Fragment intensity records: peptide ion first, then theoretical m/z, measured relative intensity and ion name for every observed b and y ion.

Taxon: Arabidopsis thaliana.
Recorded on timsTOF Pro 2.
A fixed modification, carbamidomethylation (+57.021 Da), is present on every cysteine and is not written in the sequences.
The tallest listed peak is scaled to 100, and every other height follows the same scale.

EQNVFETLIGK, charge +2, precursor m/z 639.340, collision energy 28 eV
430.302;95 [y4]
471.220;42 [b4]
531.350;100 [y5]
660.393;33 [y6]
807.461;35 [y7]
906.529;82 [y8]
1020.572;70 [y9]

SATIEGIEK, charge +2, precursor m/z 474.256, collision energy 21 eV
446.261;74 [y4]
575.304;78 [y5]
688.388;34 [y6]
789.435;100 [y7]
860.472;32 [y8]

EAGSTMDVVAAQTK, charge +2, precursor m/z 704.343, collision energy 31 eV
345.140;100 [b4]
376.219;68 [y3]
447.256;86 [y4]
518.293;52 [y5]
577.229;32 [b6]
617.362;99 [y6]
716.430;56 [y7]
831.457;81 [y8]
961.430;42 [b10]
962.498;47 [y9]
1063.545;60 [y10]
1160.525;23 [b12]
1207.599;53 [y12]

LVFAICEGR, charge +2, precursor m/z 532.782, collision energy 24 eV
361.183;45 [y3]
431.265;30 [b4]
521.214;68 [y4]
634.298;46 [y5]
704.380;54 [b6]
705.335;100 [y6]
852.403;47 [y7]